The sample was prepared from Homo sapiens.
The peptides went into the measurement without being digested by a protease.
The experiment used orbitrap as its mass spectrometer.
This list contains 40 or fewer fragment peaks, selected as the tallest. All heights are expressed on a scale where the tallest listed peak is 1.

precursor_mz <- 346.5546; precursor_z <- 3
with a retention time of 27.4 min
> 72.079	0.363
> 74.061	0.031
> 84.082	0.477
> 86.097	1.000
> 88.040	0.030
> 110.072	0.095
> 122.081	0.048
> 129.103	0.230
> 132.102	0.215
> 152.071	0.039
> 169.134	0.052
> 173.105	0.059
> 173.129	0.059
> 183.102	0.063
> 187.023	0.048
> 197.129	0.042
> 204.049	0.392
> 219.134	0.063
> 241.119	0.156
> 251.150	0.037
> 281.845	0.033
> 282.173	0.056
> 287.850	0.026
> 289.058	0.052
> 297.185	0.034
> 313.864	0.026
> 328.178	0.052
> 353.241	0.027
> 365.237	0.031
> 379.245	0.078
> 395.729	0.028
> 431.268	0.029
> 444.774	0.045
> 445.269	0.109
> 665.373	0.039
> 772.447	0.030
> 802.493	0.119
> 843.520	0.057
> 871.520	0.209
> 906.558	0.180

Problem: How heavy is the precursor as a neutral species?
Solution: That works out to 1036.642 Da: (m/z − 1.00728) × 3.

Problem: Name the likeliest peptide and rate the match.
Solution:
1. KLHKVVNSI (prob. 99%)

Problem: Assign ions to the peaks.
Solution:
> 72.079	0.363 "imm V"
> 74.061	0.031 "?"
> 84.082	0.477 "imm K-NH3"
> 86.097	1.000 "imm L/I"
> 88.040	0.030 "?"
> 110.072	0.095 "imm H"
> 122.081	0.048 "?"
> 129.103	0.230 "?"
> 132.102	0.215 "y(1)+"
> 152.071	0.039 "?"
> 169.134	0.052 "?"
> 173.105	0.059 "?"
> 173.129	0.059 "?"
> 183.102	0.063 "?"
> 187.023	0.048 "?"
> 197.129	0.042 "?"
> 204.049	0.392 "?"
> 219.134	0.063 "y(2)+"
> 241.119	0.156 "?"
> 251.150	0.037 "int. LH"
> 281.845	0.033 "?"
> 282.173	0.056 "?"
> 287.850	0.026 "?"
> 289.058	0.052 "?"
> 297.185	0.034 "?"
> 313.864	0.026 "?"
> 328.178	0.052 "?"
> 353.241	0.027 "b(6)++"
> 365.237	0.031 "?"
> 379.245	0.078 "b(3)+"
> 395.729	0.028 "?"
> 431.268	0.029 "?"
> 444.774	0.045 "b(8)-H2O++"
> 445.269	0.109 "b(8)-NH3++"
> 665.373	0.039 "?"
> 772.447	0.030 "?"
> 802.493	0.119 "b(7)-NH3+"
> 843.520	0.057 "?"
> 871.520	0.209 "?"
> 906.558	0.180 "b(8)+"

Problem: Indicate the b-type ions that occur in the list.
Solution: b3, b6 and b8.